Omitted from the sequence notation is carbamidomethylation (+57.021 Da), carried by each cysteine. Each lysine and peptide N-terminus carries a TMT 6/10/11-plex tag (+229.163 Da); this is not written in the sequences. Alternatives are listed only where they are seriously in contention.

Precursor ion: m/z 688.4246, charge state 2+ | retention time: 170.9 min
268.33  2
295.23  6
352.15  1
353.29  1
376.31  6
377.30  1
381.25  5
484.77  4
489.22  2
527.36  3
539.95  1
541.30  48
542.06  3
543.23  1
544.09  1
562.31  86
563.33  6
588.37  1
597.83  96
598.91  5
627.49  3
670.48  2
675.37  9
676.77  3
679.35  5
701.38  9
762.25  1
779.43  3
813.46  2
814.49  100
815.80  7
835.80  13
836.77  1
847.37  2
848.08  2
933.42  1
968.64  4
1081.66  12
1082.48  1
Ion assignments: 295.23 -> y2; 562.31 -> y5; 563.33 -> y5 iso1; 588.37 -> b4; 675.37 -> y6; 679.35 -> precursor-H2O++; 701.38 -> b5; 814.49 -> b6; 968.64 -> b8; 1081.66 -> b9; 1082.48 -> b9 iso1
Suggested sequence: AVSTLLPGLLY
ID confidence: near certain
Alternatives: -
Modifications: only the fixed ones
Monoisotopic mass: 1374.8325 Da
Mass error: +1.5 ppm
Explained intensity: 52%
Cleavages seen: 5 of 10
Protein's organism: Paratrimastix pyriformis
Measured neutral mass: 1374.835 Da
Specificity: one end was not made by the enzyme
Order taken from the database: A1-T4, P7-G8, L10-Y11

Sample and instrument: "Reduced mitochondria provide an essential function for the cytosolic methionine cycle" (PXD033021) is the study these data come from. Taxon: Paratrimastix pyriformis. Recorded for this sample: material: cells; tmt channels: differential centrifugation subcellular fractions (LOPIT). Peptides were produced with trypsin as the protease. Fragment spectra were generated by CID and measured on Orbitrap Fusion. Fragment tolerance: 0.5 m/z.